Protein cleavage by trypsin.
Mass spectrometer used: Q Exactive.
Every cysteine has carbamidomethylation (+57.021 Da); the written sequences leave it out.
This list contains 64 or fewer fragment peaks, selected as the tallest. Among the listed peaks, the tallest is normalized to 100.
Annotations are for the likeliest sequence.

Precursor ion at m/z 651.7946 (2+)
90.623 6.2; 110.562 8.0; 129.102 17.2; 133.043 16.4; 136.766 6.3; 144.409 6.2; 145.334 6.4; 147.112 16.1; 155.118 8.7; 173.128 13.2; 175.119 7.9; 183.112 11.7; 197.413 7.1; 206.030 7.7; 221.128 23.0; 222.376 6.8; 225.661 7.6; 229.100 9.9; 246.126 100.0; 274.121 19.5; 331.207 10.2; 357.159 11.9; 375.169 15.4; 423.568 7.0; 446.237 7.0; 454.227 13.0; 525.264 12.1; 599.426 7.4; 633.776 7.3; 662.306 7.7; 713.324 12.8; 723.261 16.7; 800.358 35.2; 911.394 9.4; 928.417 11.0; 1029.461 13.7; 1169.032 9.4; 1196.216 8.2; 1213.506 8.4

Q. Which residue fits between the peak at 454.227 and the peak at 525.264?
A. Difference 71.037, in line with alanine (A) (residue mass 71.037).

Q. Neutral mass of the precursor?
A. Taking the proton mass 1.00728 off the m/z and then multiplying by 2 gives 1301.575 Da.

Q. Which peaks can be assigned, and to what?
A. 147.112 -> y1 +K; 454.227 -> y4 +GSY; 525.264 -> y5 +A; 713.324 -> y7 +GM; 800.358 -> y8 +S; 928.417 -> y9 +Q; 1029.461 -> y10 +T; 274.121 -> b2 +CL; 375.169 -> b3 +T; 129.102 -> y1-H2O; 911.394 -> y9-NH3; 357.159 -> b3-H2O; 133.043 -> a1; 246.126 -> a2

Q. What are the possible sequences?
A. CLTQSGMAGSYK - confident, 99%